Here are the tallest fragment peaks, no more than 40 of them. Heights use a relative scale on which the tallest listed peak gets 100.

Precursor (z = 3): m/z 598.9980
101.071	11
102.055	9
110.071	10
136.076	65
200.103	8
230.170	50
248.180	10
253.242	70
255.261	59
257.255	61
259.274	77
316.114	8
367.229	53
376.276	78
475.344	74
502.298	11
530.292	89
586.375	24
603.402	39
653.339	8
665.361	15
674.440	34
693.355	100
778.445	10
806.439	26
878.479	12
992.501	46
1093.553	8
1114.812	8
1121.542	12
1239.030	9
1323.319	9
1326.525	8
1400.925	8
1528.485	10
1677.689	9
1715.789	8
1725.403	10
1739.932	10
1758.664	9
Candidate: (+229.16)-HYYLADEAQVK(+229.16)
Assignment confidence: 99%
Error: +0.2 ppm | Intensity explained: 66% | Bond coverage: 9 of 10 | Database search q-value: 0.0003 | Organism: Mytilus galloprovincialis | Precursor neutral mass: 1793.972 Da | Stretches of unproven order: A5-D6
Peak assignments: 101.071 = imm. Q, 102.055 = imm. E, 110.071 = imm. H, 136.076 = imm. Y, 200.103 = internal AQ, 230.170 = tag ion, 316.114 = internal ADE, 367.229 = b1, 376.276 = y1, 475.344 = y2, 502.298 = a2, 530.292 = b2, 586.375 = y3-NH3, 603.402 = y3, 665.361 = a3, 674.440 = y4, 693.355 = b3, 778.445 = a4, 806.439 = b4, 992.501 = b6, 1093.553 = a7, 1121.542 = b7

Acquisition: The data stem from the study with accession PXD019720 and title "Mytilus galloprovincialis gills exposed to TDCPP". This sample is of Mytilus galloprovincialis origin. Recorded for this sample: run type: fraction series; material: gills; mixed conditions: control, solvent control (acetone) and TDCPP 10 µg/L at 7 and 28 days; extract: high pH reversed-phase peptide fraction; fraction: fraction 6. The peptides result from digestion with trypsin. These spectra were measured on LTQ Orbitrap Elite.